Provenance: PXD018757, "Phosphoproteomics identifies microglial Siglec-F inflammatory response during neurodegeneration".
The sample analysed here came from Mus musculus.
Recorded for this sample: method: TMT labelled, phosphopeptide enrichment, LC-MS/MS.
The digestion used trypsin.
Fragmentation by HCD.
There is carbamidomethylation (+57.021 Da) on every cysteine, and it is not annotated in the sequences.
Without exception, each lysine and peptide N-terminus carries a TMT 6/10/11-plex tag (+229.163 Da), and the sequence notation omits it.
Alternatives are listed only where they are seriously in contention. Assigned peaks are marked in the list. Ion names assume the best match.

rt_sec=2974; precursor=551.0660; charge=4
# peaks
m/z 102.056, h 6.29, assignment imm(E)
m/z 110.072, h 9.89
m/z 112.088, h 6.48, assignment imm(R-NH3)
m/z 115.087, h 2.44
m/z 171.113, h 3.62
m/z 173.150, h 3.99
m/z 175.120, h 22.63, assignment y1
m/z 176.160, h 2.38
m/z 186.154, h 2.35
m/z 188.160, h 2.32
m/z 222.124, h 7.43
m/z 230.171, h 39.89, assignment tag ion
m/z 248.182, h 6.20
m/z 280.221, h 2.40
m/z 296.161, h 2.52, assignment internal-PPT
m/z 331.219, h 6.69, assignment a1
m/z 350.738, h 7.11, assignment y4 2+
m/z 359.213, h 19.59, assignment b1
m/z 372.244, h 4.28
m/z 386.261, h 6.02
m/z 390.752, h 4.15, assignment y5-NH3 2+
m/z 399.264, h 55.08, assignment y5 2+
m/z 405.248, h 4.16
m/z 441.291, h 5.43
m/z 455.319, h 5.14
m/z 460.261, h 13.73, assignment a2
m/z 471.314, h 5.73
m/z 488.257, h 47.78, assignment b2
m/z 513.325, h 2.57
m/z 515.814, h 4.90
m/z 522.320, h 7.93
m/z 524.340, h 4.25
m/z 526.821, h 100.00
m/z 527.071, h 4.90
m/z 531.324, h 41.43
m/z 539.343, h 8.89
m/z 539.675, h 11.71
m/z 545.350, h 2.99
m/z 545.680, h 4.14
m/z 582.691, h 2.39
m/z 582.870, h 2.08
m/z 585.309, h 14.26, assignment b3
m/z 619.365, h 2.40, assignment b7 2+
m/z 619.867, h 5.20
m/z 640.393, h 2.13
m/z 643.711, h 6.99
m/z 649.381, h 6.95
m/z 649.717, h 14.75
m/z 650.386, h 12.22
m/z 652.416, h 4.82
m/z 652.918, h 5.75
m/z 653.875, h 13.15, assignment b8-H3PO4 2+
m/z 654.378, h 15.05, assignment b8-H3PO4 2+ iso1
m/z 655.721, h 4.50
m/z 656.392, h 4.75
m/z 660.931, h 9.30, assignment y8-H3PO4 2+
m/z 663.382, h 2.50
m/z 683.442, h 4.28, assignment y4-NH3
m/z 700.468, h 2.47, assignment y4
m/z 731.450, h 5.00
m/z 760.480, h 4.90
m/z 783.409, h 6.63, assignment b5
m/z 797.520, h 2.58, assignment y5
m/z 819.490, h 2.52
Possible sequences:
- EEPPTPKS(ph)PPKAR: secure, 99%
Modifications: phosphorylation on S8
Elemental formula: C87[13C]12H165N21[15N]3O29P
Theoretical neutral mass: 2200.2226 Da
Error: +5.6 ppm
Matched intensity: 46%
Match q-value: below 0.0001
Protein's organism: Mus musculus
Precursor neutral mass: 2200.235 Da
Residues the ladder does not order: P4-T5, P6-K7, P10-A12